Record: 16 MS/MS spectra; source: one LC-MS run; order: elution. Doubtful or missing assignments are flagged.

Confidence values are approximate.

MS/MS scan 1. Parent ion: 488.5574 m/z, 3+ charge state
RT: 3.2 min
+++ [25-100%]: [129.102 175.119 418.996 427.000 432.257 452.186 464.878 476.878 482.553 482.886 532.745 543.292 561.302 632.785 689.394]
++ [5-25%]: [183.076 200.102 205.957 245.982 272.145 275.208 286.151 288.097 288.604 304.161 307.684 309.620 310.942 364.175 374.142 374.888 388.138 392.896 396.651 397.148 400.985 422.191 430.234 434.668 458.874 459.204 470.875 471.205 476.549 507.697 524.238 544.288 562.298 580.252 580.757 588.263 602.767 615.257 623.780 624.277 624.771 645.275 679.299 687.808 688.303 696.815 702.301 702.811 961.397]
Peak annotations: y1 175.119; y2 304.161; y3 432.257; y4 561.302; y5 689.394; y8 2+ 532.745; y10 2+ 632.785; y10 3+ 422.191; y11 2+ 696.815; y11 3+ 464.878; b2 200.102; b7 2+ 388.138; b8 2+ 452.186; b10 2+ 580.757; b11 2+ 645.275; y2-H2O 286.151; y4-H2O 543.292; y4-H2O 2+ 272.145; y8-NH3 2+ 524.238; y9-H2O 2+ 588.263; y10-H2O 2+ 623.780; y10-NH3 2+ 624.277; y11-H2O 2+ 687.808; y11-NH3 2+ 688.303; b2-NH3 183.076; b9-H2O 2+ 507.697; prec-H2O 3+ 482.553; prec-NH3 3+ 482.886
Interpretation: AQAEHAEKEKER plus a calcium ion in place of two protons (+37.947 Da), site not determined (strong)

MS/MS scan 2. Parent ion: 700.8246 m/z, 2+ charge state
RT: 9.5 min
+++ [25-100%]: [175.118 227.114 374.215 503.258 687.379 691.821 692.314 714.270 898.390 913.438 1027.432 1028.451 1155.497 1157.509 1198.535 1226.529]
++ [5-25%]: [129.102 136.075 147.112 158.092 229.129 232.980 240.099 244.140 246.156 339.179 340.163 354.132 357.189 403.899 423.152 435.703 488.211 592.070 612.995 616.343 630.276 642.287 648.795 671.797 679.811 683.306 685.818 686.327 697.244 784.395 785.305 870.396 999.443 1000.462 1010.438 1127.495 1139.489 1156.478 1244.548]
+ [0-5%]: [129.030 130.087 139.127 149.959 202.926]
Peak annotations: y1 175.118; y2 246.156; y3 374.215; y4 503.258; y5 616.343; y6 687.379; y7 784.395; y8 913.438; y10 1157.509; b2 244.140; b4 488.211; b6 714.270; b7 785.305; b8 898.390; b9 1027.432; b10 1155.497; b11 1226.529; y1-NH3 158.092; y2-NH3 229.129; y3-NH3 357.189; y10-H2O 1139.489; y11-NH3 2+ 648.795; b2-NH3 227.114; b6-NH3 697.244; a8 870.396; a9 999.443; a10 1127.495; a11 1198.535; prec-H2O 2+ 691.821; prec-NH3 2+ 692.314
Interpretation: SREDED[-18.0106]ALEQAR (strong)
Error: +1.3 ppm

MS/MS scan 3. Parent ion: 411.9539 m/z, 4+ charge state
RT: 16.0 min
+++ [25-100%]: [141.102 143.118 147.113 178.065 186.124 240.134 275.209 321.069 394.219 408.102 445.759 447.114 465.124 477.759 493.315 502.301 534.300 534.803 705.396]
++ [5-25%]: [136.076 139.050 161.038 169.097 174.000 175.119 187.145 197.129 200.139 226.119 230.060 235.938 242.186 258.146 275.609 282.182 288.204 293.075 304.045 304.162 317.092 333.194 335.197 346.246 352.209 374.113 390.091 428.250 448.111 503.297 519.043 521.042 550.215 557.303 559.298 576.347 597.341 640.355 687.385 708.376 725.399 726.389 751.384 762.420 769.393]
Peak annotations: y1 147.113; y2 275.209; y3 346.246; y4 493.315; y5 640.355; y6 769.393; y7 2+ 477.759; y8 2+ 534.300; b2 321.069; b3 408.102; b4 465.124; y6-CH4SO 705.396; y6-H2O 751.384; y7-CH4SO 2+ 445.759; y8-CH4SO 2+ 502.301; b3-H2O 390.091; b4-H2O 447.114; a2 293.075; SGI-H2O internal 240.134; SGI internal 258.146; LK[+57.0215]E internal 428.250; y8 2+ isotope 534.803
Interpretation: C[+57.0215]C[+57.0215]SGILK[+57.0215]EM[+15.9949]FAKK (moderate)

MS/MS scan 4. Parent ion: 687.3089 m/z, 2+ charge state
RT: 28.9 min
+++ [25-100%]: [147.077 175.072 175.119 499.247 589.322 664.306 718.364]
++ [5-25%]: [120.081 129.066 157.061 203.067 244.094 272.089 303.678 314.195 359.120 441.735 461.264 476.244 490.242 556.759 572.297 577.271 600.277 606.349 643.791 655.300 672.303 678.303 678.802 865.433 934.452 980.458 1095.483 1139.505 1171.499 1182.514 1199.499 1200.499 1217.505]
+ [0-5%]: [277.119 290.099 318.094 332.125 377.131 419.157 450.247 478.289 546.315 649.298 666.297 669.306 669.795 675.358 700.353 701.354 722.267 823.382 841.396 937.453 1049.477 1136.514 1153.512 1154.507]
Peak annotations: y1 175.119; y3 478.289; y4 606.349; y6 2+ 441.735; y7 2+ 499.247; y8 2+ 556.759; y9 2+ 600.277; y10 2+ 643.791; b2 175.072; b4 377.131; b10 1199.499; y2-NH3 314.195; y3-NH3 461.264; y4-NH3 589.322; y5-NH3 718.364; y6-NH3 865.433; y7-NH3 980.458; y7-H2O 2+ 490.242; y8-NH3 1095.483; y9-NH3 1182.514; b2-H2O 157.061; b3-H2O 244.094; b4-H2O 359.120; a2 147.077; a10 1171.499; prec-H2O 2+ 678.303; prec-NH3 2+ 678.802; SD internal 203.067; SSD-H2O internal 272.089; FE internal 277.119; SSD internal 290.099; SDS[+27.9949] internal 318.094; imm F 120.081; b10 isotope 1200.499
Interpretation: SSSDS[+27.9949]FEQFRR (strong)
Error: +1.8 ppm

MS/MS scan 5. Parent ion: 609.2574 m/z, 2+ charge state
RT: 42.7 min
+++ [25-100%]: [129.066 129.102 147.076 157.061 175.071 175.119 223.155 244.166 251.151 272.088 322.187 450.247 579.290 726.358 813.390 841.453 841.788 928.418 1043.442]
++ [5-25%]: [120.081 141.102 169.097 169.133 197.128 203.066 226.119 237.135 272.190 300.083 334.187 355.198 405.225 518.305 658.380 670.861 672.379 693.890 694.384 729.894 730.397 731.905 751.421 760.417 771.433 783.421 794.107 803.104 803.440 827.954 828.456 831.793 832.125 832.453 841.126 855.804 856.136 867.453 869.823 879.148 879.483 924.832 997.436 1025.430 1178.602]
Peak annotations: y1 175.119; y2 322.187; y3 450.247; y4 579.290; y5 726.358; y6 813.390; y7 928.418; y8 1043.442; b2 175.071; y8-H2O 1025.430; b2-H2O 157.061; b3-H2O 272.088; a2 147.076; SS[+27.9949] internal 203.066; imm F 120.081
Interpretation: SSS[+27.9949]DSFEQFR (strong)
Error: +0.5 ppm

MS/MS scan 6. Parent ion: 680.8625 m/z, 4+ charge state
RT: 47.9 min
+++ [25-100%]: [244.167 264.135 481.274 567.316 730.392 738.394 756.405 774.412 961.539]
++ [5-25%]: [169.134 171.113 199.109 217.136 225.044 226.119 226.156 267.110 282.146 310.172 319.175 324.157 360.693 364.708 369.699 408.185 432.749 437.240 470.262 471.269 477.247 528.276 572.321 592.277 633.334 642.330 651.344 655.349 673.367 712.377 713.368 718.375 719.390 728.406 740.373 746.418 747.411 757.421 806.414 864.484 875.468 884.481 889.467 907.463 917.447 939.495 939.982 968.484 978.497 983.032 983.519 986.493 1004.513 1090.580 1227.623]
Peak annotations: y2 244.167; y4 470.262; y5 567.316; y8 864.484; y8 2+ 432.749; y9 961.539; y9 2+ 481.274; y10 1090.580; y11 1227.623; y13 2+ 719.390; y18 2+ 983.032; b4 471.269; b5 572.321; b6 673.367; b7 756.405; b10 2+ 528.276; b12 2+ 642.330; b14 2+ 747.411; y2-H2O 226.156; y16-NH3 2+ 875.468; b6-H2O 655.349; b7-H2O 738.394; b7-H2O 2+ 369.699; b12-H2O 2+ 633.334; a7 728.406; PT-CO internal 171.113; PT internal 199.109; TT[-18.0106]P-H2O internal 264.135; HE internal 267.110; TT[-18.0106]P internal 282.146; EPP internal 324.157; LPPE internal 437.240; PIHE internal 477.247
Interpretation: RKADTTT[-18.0106]PTTIDPIHEPPSLPPEPK (weak); else RKADTTTPTT[-18.0106]IDPIHEPPSLPPEPK (very weak); else RKADTTTPT[-18.0106]TIDPIHEPPSLPPEPK (very weak); else RKADTT[-18.0106]TPTTIDPIHEPPSLPPEPK (very weak)
These differ only in where the modification sits.

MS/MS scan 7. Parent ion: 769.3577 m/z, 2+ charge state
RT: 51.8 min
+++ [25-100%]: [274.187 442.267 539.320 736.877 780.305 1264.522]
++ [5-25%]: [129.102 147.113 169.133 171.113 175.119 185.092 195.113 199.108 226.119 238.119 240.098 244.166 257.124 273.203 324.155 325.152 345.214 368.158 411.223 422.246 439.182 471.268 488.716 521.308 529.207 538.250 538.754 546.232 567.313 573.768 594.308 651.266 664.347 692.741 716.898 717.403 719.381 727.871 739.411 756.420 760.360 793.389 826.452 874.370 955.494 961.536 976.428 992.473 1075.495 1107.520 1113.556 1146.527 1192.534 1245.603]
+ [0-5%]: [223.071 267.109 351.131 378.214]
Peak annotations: y1 175.119; y2 274.187; y6 664.347; y7 793.389; y9 992.473; y10 1107.520; b4 546.232; b7 874.370; b11 1264.522; y11-H2O 1245.603; b4-NH3 529.207; prec-H2O 2+ 760.360
Interpretation: E[-18.0106]YRDAQEFGADVR (weak); else EYRD[-18.0106]AQEFGADVR (very weak)
These differ only in where the modification sits.

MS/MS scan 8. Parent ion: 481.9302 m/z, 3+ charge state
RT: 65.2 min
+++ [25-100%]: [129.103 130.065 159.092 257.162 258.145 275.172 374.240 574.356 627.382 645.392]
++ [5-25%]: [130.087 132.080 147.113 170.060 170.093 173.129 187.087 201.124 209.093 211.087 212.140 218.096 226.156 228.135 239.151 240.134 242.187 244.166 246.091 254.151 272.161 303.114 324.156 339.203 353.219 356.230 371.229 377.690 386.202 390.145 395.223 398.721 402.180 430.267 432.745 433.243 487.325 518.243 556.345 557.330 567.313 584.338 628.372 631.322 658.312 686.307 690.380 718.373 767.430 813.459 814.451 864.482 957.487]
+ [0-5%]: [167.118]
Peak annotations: y1 147.113; y2 275.172; y3 374.240; y4 487.325; y4 2+ 244.166; y5 574.356; y6 645.392; b2 242.187; b3 356.230; y1-H2O 129.103; y1-NH3 130.087; y2-H2O 257.162; y2-NH3 258.145; y5-H2O 556.345; y5-NH3 557.330; y6-H2O 627.382; y6-NH3 628.372; y7-H2O 813.459; y7-NH3 814.451; b3-NH3 339.203; SL-CO internal 173.129; SL internal 201.124; NM-CO internal 218.096; VQ internal 228.135; NM internal 246.091; ASL-H2O internal 254.151; ASL internal 272.161; NMG internal 303.114; ASLV internal 371.229; imm W 159.092
Interpretation: IKNMGS[-18.0106]WASLVQK (very weak); else IKNMGSWAS[-18.0106]LVQK (very weak)
These differ only in where the modification sits.

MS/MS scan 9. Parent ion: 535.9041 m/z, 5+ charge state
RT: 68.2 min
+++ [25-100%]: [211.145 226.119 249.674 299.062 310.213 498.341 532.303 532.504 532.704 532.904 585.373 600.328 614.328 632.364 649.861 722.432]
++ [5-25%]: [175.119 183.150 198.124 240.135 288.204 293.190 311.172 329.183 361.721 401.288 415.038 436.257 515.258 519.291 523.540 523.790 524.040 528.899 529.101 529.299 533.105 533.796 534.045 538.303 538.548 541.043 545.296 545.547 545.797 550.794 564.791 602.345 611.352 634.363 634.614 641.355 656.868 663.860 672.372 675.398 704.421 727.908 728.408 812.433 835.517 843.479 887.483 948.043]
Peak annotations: no ion series assigned
Interpretation: none found

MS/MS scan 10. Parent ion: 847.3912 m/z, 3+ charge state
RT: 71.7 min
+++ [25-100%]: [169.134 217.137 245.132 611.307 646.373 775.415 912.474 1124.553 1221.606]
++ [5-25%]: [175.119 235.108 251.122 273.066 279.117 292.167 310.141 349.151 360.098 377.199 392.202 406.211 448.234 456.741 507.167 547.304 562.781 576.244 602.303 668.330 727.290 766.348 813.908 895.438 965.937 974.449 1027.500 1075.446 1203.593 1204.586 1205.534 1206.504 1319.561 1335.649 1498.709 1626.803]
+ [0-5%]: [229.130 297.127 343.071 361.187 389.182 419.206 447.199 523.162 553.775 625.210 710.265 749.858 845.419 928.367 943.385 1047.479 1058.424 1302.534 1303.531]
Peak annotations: y1 175.119; y3 377.199; y4 448.234; y5 547.304; y6 646.373; y7 775.415; y8 912.474; y8 2+ 456.741; y9 1027.500; y10 1124.553; y10 2+ 562.781; y11 1221.606; y11 2+ 611.307; y12 1335.649; y12 2+ 668.330; y13 1498.709; y13 2+ 749.858; y14 1626.803; y14 2+ 813.908; y15 2+ 895.438; b10 1319.561; y2-NH3 229.130; y10-H2O 2+ 553.775; y11-H2O 1203.593; y11-NH3 1204.586; y11-H2O 2+ 602.303; b10-NH3 1302.534; YK internal 292.167; PPD internal 310.141; KYN internal 406.211; PPDH internal 447.199; S[-18.0106]NC[+57.0215]Y internal 507.167; PPDHE internal 576.244; b10-NH3 isotope 1303.531
Interpretation: LM[+15.9949]FS[-18.0106]NC[+57.0215]YKYNPPDHEVVAMAR (strong)
Error: +2.8 ppm

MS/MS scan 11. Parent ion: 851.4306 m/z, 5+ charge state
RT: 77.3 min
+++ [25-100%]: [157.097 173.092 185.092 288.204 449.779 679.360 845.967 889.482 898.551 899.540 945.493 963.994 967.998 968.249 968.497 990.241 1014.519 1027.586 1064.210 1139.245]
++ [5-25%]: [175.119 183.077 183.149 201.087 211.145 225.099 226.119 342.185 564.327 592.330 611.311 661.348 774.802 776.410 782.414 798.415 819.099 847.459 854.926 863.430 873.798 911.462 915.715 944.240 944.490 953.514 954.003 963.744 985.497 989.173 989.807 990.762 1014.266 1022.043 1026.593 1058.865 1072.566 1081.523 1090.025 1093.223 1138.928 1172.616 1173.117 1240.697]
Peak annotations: y1 175.119; y2 288.204; y7 898.551; y7 2+ 449.779; y8 1027.586; y10 1240.697; y14 2+ 845.967; y15 2+ 889.482; y16 2+ 953.514; y17 2+ 1022.043; y18 2+ 1072.566; y20 2+ 1172.616; y22 3+ 873.798; y24 3+ 945.493; y25 3+ 989.173; y27 3+ 1064.210; y28 3+ 1093.223; b2 201.087; b2-H2O 183.077; a2 173.092; PLM internal 342.185; PLMIH internal 592.330; PLMIHS internal 679.360; y20 2+ isotope 1173.117
Interpretation: EAPSPLMIHSPQMSQFQSLTHQSPPQQNVQ[+0.9840]PKKQELR (weak); else EAPSPLMIHSPQMSQFQSLTHQSPPQQN[+0.9840]VQPKKQELR (very weak)
These differ only in where the modification sits.

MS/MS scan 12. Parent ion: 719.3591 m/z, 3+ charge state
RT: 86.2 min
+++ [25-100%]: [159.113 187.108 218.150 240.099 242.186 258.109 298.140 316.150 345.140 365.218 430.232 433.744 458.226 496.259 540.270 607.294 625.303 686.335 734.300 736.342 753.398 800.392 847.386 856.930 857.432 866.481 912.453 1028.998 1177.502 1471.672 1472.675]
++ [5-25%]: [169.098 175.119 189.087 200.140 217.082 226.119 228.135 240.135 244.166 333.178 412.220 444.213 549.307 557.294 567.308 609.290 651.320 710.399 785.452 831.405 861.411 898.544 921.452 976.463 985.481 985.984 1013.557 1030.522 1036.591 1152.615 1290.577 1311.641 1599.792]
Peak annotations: y2 218.150; y3 365.218; y4 496.259; y5 625.303; y6 753.398; y7 866.481; y7 2+ 433.744; y9 1036.591; y11 1311.641; y12 1471.672; y12 2+ 736.342; y13 2+ 800.392; y14 2+ 856.930; y16 2+ 985.481; y17 2+ 1028.998; y17 3+ 686.335; b2 187.108; b3 316.150; b4 444.213; b5 557.294; b10 1177.502; b11 1290.577; y2-H2O 200.140; y5-H2O 607.294; y10-H2O 2+ 567.308; y15-NH3 2+ 912.453; b2-H2O 169.098; b3-H2O 298.140; b5-NH3 540.270; a2 159.113; SE-CO internal 189.087; SE internal 217.082; EQ-H2O internal 240.099; LK internal 242.186; EQ internal 258.109; SEQ internal 345.140; SEQL internal 458.226; y14 2+ isotope 857.432; y16 2+ isotope 985.984; y12 isotope 1472.675
Interpretation: VSEQLKC[+57.0215]C[+57.0215]S[+27.9949]GILKEMFAK (strong)
Error: +3.7 ppm

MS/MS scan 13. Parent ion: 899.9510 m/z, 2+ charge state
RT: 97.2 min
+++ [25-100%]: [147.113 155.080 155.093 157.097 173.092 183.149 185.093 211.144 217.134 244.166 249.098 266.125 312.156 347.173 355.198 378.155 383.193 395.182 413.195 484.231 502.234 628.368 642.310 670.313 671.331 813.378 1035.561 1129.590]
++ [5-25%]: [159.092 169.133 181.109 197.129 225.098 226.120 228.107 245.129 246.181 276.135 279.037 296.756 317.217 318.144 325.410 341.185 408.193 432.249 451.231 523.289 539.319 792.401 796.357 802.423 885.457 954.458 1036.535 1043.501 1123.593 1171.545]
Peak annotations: y1 147.113; y2 246.181; y3 317.217; y4 432.249; y6 628.368; y8 885.457; y10 1129.590; b2 266.125; b3 413.195; b4 484.231; b5 670.313; b9 1171.545; b2-NH3 249.098; b3-H2O 395.182; PVD internal 312.156; QFA internal 347.173; PVDA internal 383.193; PFQQ[+0.9840] internal 502.234; imm W 159.092
Interpretation: HQFAWPFQQ[+0.9840]PVDAVK (weak); else HQFAWPFQ[+0.9840]QPVDAVK (weak)
These differ only in where the modification sits.

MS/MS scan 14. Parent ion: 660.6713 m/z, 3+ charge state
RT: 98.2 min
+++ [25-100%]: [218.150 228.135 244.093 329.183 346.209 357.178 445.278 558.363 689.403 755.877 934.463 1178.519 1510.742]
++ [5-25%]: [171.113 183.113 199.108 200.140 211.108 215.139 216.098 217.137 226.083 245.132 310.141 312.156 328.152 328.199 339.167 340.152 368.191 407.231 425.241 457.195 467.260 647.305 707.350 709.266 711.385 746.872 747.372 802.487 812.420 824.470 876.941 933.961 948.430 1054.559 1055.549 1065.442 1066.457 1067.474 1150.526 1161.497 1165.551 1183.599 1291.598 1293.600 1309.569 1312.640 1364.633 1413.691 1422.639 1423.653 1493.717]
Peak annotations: y2 218.150; y3 346.209; y4 445.278; y5 558.363; y6 689.403; y7 802.487; y9 1054.559; y10 1183.599; y11 1312.640; y12 1413.691; y12 2+ 707.350; y13 1510.742; y13 2+ 755.877; y14 2+ 812.420; y15 2+ 876.941; y16 2+ 933.961; b2 228.135; b3 357.178; b10 1178.519; b11 1291.598; b12 1422.639; y3-H2O 328.199; y13-NH3 1493.717; y13-H2O 2+ 746.872; b2-NH3 211.108; b3-H2O 339.167; b3-NH3 340.152; b10-NH3 1161.497; a2 200.140; a3 329.183; a10 1150.526; PT-CO internal 171.113; PT internal 199.108; NE-CO internal 216.098; IM-CO internal 217.137; NE-H2O internal 226.083; NE internal 244.093; IM internal 245.132; PTE-H2O internal 310.141; PTE internal 328.152; PTEE internal 457.195; PTEETE[+21.9819] internal 709.266; y13-H2O 2+ isotope 747.372; y16 2+ isotope 934.463; b12 isotope 1423.653
Interpretation: INELPTEETEIMIVQAK and a sodium ion in place of a proton (+21.982 Da), position not fixed by the fragments (strong)

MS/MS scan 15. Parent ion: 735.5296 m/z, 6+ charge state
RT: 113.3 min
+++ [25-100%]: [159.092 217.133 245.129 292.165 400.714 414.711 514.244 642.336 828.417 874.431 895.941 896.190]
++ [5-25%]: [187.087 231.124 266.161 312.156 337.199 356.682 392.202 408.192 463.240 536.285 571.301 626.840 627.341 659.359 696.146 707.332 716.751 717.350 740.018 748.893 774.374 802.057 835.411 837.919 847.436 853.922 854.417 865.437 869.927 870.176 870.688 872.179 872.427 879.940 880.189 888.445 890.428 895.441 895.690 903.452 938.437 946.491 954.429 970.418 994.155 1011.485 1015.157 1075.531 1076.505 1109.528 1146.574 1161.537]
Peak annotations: y8 970.418; y19 2+ 1161.537; b2 266.161; b3 337.199; b5 571.301; b6 642.336; b7 828.417; b7 2+ 414.711; b8 2+ 463.240; b14 2+ 837.919; PVD internal 312.156; PFY internal 408.192; PFYK internal 536.285; imm W 159.092
Interpretation: KHAAYAWPFYKPVDVEALGLHDYC[+57.0215]DIIKHPM[+15.9949]DM[+31.9898]STIK (very weak)

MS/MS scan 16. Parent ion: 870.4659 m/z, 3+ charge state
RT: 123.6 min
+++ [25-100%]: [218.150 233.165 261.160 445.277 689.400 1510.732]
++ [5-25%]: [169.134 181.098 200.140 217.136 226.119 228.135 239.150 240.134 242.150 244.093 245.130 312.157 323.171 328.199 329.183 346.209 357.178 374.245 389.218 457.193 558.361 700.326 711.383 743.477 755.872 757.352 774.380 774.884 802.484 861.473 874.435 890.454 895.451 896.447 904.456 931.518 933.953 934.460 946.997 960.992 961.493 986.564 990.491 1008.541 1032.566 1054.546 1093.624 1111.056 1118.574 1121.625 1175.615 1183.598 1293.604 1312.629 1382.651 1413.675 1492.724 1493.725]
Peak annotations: y2 218.150; y3 346.209; y4 445.277; y5 558.361; y6 689.400; y7 802.484; y8 931.518; y9 1032.566; y11 1312.629; y12 1413.675; y13 1510.732; y13 2+ 755.872; y16 2+ 933.953; y17 2+ 990.491; y18 2+ 1054.546; y19 2+ 1118.574; b2 261.160; b3 374.245; b6 743.477; b8 986.564; b15 2+ 904.456; b16 2+ 960.992; y2-H2O 200.140; y3-H2O 328.199; y3-NH3 329.183; y13-H2O 1492.724; y13-NH3 1493.725; b15-H2O 2+ 895.451; a2 233.165; IM-CO internal 217.136; IN internal 228.135; LQ internal 242.150; NE internal 244.093; IM internal 245.130; INE internal 357.178; FLQ internal 389.218; y16 2+ isotope 934.460; b16 2+ isotope 961.493
Interpretation: LFLQKINELPTEETEIMIVQAK with a sodium ion in place of a proton (+21.982 Da) (unlocalised) (strong)

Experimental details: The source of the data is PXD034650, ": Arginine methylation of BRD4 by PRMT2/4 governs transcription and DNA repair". Source organism: Homo sapiens. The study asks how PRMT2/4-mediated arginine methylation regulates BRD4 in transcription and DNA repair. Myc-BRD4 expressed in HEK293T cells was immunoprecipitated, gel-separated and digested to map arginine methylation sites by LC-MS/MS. The enzyme used for digestion was trypsin. The measurements used Orbitrap Fusion Lumos as the mass spectrometer and HCD for fragmentation.